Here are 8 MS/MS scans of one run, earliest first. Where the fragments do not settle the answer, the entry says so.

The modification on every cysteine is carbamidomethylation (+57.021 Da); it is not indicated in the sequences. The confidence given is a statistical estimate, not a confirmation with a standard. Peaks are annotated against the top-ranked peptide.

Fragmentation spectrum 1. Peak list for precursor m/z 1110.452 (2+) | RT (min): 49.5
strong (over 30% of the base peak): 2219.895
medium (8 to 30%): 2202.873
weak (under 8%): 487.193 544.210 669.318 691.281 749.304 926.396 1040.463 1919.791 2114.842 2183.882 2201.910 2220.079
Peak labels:
669.318 → y5
926.396 → y7 +PC
1040.463 → y8 +N
1919.791 → y19
487.193 → b4
544.210 → b5 +G
691.281 → b6 +F
2219.895 → parent
Peptide call: NWDAGFGGGGSSSNPCTETYR, probable
Formula: C92H130N28O35S | Monoisotopic mass: 2218.8974 Da | Backbone bonds with an ion: 7 of 20 | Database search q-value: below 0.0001 | Precursor neutral mass: 2218.889 Da

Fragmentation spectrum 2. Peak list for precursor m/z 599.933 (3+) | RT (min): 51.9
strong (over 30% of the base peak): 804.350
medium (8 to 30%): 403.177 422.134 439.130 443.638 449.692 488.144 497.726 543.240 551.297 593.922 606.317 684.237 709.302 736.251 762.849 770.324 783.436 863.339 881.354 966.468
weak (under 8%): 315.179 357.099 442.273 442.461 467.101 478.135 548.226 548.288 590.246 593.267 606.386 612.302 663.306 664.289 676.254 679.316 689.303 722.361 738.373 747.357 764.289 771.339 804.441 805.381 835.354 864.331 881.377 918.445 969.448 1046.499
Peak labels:
804.350 → y7
835.354 → y13²⁺
315.179 → b2 +KW
593.267 → b4 +DY
881.354 → b6 +CQ
497.726 → b7²⁺ +I
863.339 → b6-H2O
864.331 → b6-NH3
593.922 → parent-H2O³⁺
488.144 → int. PDCD
Peptide call: KWDYCQIPDCDGLK, probable
Formula: C78H116N20O25S2 | Monoisotopic mass: 1796.7862 Da | Backbone bonds with an ion: 5 of 13 | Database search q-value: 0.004 | Precursor neutral mass: 1796.777 Da

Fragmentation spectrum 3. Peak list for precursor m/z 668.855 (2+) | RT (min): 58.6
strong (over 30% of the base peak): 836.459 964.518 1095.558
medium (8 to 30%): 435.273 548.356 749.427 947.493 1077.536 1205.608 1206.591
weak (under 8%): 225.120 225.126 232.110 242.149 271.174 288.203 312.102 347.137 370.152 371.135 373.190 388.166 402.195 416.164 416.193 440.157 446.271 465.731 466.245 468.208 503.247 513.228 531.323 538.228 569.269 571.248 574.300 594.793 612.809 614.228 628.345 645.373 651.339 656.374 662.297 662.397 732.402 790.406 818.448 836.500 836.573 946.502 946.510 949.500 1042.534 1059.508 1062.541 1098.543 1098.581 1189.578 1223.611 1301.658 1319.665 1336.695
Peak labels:
288.203 → y2 +LR
435.273 → y3 +F
548.356 → y4 +I
662.397 → y5 +N
749.427 → y6 +S
836.459 → y7 +S
964.518 → y8 +Q
1095.558 → y9 +M
1223.611 → y10 +Q
242.149 → b2 +LQ
373.190 → b3 +M
271.174 → y2-NH3
531.323 → y4-NH3
645.373 → y5-NH3
732.402 → y6-NH3
818.448 → y7-H2O
946.510 → y8-H2O
947.493 → y8-NH3
1077.536 → y9-H2O
1205.608 → y10-H2O
1206.591 → y10-NH3
225.126 → b2-NH3
571.248 → b5-NH3
1336.695 → parent
347.137 → int. MQS
388.166 → int. QMQ
402.195 → int. SSNI
Peptide call: LQMQSSNIFLR, secure
Formula: C58H97N17O17S | Monoisotopic mass: 1335.6969 Da | Backbone bonds with an ion: 9 of 10 | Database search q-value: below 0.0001 | Precursor neutral mass: 1335.695 Da

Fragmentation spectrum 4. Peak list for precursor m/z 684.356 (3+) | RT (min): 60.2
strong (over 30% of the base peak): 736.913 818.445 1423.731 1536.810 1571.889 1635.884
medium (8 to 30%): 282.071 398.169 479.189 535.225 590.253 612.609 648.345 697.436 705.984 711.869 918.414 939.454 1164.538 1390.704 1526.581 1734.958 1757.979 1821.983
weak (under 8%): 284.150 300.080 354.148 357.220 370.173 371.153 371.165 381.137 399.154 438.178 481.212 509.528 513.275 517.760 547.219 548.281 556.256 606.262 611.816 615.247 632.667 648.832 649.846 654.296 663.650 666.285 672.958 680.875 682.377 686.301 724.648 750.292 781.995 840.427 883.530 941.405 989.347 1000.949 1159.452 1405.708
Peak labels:
939.454 → y8
548.281 → y9²⁺ +R
648.345 → y11²⁺ +SL
1423.731 → y12 +Q
1536.810 → y13 +L
1635.884 → y14 +V
818.445 → y14²⁺
1734.958 → y15 +V
1821.983 → y16 +S
1405.708 → y12-H2O
1571.889 → y14-CH4SO
1757.979 → y16-CH4SO
300.080 → b3-NH3
398.169 → b4-H2O
399.154 → b4-NH3
357.220 → int. SLR
Peptide call: DNSVVLQSLRPGTM[Oxidation]YNIK, probable
Formula: C88H147N25O29S | Monoisotopic mass: 2050.0517 Da | Backbone bonds with an ion: 8 of 17 | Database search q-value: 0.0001 | Precursor neutral mass: 2050.046 Da

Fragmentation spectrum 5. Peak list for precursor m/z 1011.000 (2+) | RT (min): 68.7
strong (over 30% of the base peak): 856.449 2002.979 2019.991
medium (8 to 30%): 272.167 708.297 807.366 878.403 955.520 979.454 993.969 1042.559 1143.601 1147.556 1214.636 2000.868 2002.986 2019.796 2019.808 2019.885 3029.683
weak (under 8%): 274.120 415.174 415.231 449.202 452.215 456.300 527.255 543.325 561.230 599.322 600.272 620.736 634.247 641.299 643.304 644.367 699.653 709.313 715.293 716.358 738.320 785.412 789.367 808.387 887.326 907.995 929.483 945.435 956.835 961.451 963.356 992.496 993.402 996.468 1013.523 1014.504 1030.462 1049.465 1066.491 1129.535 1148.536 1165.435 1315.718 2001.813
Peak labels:
272.167 → y2 +PR
456.300 → y4 +AI
543.325 → y5 +S
644.367 → y6 +T
856.449 → y8 +PD
955.520 → y9 +V
1042.559 → y10 +S
1143.601 → y11 +T
1214.636 → y12 +A
961.451 → y18²⁺
708.297 → b6
807.366 → b7 +V
878.403 → b8 +A
979.454 → b9 +T
1066.491 → b10 +S
789.367 → b7-H2O
1147.556 → b11-H2O
449.202 → int. FVDS
Peptide call: VFVDSCVATSVPDTSAIPR, secure
Formula: C87H141N23O30S | Monoisotopic mass: 2019.9935 Da | Backbone bonds with an ion: 11 of 18 | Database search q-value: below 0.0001 | Precursor neutral mass: 2019.985 Da

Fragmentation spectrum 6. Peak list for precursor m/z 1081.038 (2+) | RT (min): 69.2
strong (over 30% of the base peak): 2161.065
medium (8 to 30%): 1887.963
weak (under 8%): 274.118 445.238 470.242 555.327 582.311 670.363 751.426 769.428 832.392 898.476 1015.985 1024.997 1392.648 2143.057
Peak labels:
445.238 → y4
582.311 → y5 +H
832.392 → y7 +YS
1392.648 → y12
1887.963 → y17
274.118 → b2 +LC
470.242 → b4 +PV
670.363 → b6 +LS
769.428 → b7 +V
898.476 → b8 +E
1015.985 → y18-NH3²⁺
751.426 → b7-H2O
2161.065 → parent
Peptide call: LCPVLSVENGFIYSHPSNK, probable
Formula: C97H149N25O29S | Monoisotopic mass: 2160.0674 Da | Backbone bonds with an ion: 8 of 18 | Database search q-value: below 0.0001 | Precursor neutral mass: 2160.061 Da

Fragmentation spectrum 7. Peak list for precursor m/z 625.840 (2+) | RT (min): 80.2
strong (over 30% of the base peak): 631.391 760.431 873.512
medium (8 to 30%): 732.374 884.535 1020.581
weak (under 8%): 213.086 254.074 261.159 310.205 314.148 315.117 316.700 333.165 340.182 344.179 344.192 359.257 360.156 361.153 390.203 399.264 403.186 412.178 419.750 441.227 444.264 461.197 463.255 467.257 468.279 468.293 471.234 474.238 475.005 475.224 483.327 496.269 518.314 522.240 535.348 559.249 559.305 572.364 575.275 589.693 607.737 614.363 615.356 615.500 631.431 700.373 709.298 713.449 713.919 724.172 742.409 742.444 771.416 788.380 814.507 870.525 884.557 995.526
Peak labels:
631.391 → y5
760.431 → y6 +E
873.512 → y7 +L
1020.581 → y8 +F
614.363 → y5-NH3
213.086 → b2-H2O
360.156 → b3-H2O
261.159 → int. FL
390.203 → int. FLE
Peptide call: ETFLEPFVLR, probable
Formula: C60H91N13O16 | Monoisotopic mass: 1249.6707 Da | Backbone bonds with an ion: 4 of 9 | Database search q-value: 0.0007 | Precursor neutral mass: 1249.665 Da

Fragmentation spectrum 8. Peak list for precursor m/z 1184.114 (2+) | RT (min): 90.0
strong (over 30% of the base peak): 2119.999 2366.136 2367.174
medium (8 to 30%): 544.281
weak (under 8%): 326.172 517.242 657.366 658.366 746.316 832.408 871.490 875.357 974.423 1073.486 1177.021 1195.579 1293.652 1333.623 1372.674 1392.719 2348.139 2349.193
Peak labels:
544.281 → y6
657.366 → y7 +I
871.490 → y9 +TL
Peptide call: TEYLGSYGLNVDAITLIPGSAGR, uncertain
Precursor neutral mass: 2366.213 Da
Probable co-eluting peptide: LVPFDQMYSLVVVEDNNNNR [z=2] - y6 746.316, y7 875.357, y8 974.423, b11 1293.652, y12 1372.674, b12 1392.719

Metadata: Enzyme: trypsin. MS used: timsTOF Pro.